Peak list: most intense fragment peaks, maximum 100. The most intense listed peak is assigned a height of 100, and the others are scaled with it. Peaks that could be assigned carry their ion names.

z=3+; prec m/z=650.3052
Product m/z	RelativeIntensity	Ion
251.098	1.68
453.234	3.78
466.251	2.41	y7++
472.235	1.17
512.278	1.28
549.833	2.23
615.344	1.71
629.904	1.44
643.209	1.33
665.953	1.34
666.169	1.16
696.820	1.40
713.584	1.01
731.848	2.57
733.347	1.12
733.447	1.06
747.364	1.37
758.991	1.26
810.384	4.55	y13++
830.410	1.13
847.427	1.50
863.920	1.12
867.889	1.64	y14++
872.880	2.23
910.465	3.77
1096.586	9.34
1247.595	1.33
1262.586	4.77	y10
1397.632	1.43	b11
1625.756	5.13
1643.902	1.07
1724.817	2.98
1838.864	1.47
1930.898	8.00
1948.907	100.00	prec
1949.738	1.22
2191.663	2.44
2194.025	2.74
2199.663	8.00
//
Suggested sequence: K(+86.04)DDLEDTDIHEYLEK
How sure: possible, 40%

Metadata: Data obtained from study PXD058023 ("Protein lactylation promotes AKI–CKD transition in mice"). This one is from Mus musculus. Conditions of this sample: material: kidney. Protein digestion was performed with trypsin. The spectra were recorded on timsTOF Pro. Charge deconvolution was applied to those fragments whose charge was readable.